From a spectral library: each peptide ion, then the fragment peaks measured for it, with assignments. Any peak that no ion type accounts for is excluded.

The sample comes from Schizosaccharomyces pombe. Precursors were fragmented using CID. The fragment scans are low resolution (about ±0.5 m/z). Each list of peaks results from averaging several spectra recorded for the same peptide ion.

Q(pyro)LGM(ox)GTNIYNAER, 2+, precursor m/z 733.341
304.2  6% [y2];
375.2  10% [y3];
429.2  8% [b4];
471.3  2% [y4-H2O];
472.3  3% [y4-NH3];
489.3  30% [y4];
569.3  7% [b6-H2O];
587.2  7% [b6];
612.3  9% [y11-H2O++];
621.4  16% [y11++];
634.3  4% [y5-H2O];
652.3  63% [y5];
653.4  4% [y5 isotope];
683.3  7% [b7-H2O];
701.2  15% [b7];
702.3  7% [b7 isotope];
724.2  100% [p-H2O++];
765.4  13% [y6];
796.4  11% [b8-H2O];
814.4  68% [b8];
815.4  4% [b8 isotope];
861.5  5% [y7-H2O];
879.4  17% [y7];
977.3  28% [b9];
978.4  3% [b9 isotope];
980.5  3% [y8];
1019.5  6% [y9-H2O];
1037.5  15% [y9];
1073.5  3% [b10-H2O];
1091.4  6% [b10];
1144.5  3% [b11-H2O];
1162.5  14% [b11];
1163.5  1% [b11 isotope];
1273.5  5% [b12-H2O];
1274.4  3% [b12-H2O isotope];
1291.5  13% [b12]
Certainty: 99%

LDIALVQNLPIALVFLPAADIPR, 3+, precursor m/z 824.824
272.2  3% [y2];
370.2  2% [y7++];
385.3  2% [y3];
526.3  3% [b5];
571.3  2% [y5];
631.4  9% [b12++];
687.9  18% [b13++];
737.4  47% [b14++];
739.4  100% [y7];
740.4  17% [y7 isotope];
811.0  58% [b15++];
849.5  3% [b8-H2O];
850.6  2% [b8-H2O isotope];
852.5  13% [y8];
853.5  3% [y8 isotope];
867.6  69% [b16++ or b8];
924.7  3% [y17++];
951.6  2% [b18++];
980.5  4% [b9];
987.1  4% [b19++];
999.5  28% [y9];
1000.5  7% [y9 isotope];
1044.8  3% [b20++];
1098.6  4% [y10];
1099.6  1% [y10 isotope];
1101.4  14% [b21++];
1473.8  2% [b14]
Certainty: 99%

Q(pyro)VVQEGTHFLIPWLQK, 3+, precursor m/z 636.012
336.3  18% [y5++];
562.0  46% [b10++];
566.2  10% [y14+++];
618.4  34% [b11++];
670.2  25% [y11++];
671.3  100% [y5];
672.4  24% [y5 isotope];
734.7  22% [y12++];
784.5  21% [y6];
785.5  4% [y6 isotope];
799.1  16% [y13++];
1009.4  15% [b9];
1122.5  56% [b10];
1123.5  13% [b10 isotope];
1235.6  18% [b11];
1236.7  3% [b11 isotope]
Certainty: 99%